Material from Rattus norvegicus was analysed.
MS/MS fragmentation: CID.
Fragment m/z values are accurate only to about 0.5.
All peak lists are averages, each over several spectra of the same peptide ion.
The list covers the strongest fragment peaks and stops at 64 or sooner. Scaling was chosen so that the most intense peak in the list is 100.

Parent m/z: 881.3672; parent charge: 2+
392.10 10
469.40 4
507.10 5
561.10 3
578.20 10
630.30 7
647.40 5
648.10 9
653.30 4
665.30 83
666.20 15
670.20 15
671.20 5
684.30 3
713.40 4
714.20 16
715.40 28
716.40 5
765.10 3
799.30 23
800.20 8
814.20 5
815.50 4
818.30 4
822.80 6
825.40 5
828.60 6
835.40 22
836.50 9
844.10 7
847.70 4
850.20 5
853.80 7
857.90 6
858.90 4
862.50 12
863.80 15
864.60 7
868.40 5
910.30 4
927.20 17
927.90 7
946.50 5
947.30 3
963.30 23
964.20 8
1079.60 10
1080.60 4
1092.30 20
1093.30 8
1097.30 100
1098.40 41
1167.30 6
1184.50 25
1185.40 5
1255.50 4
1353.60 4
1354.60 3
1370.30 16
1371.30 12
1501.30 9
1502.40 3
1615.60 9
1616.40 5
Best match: YVEDYEQGLSGEMNQ (prob. 99%)
Molecular formula: C74H108N18O30S; Share of listed intensity explained: 70%; Cleavages seen: 8 of 14
Peak labels:
392.10 y3 or b3
507.10 b4
561.10 y5-NH3
578.20 y5
648.10 y6-NH3
665.30 y6
666.20 y6 iso1
670.20 b5
671.20 b5 iso1
799.30 b6
800.20 b6 iso1
818.30 y8-NH3
835.40 y8
836.50 y8 iso1
910.30 b7-NH3
927.20 b7
963.30 y9
964.20 y9 iso1
1092.30 y10
1093.30 y10 iso1
1097.30 b9
1098.40 b9 iso1
1167.30 b10-NH3
1184.50 b10
1185.40 b10 iso1
1255.50 y11
1370.30 y12 or b12
1501.30 b13
1502.40 b13 iso1
1615.60 b14
1616.40 b14 iso1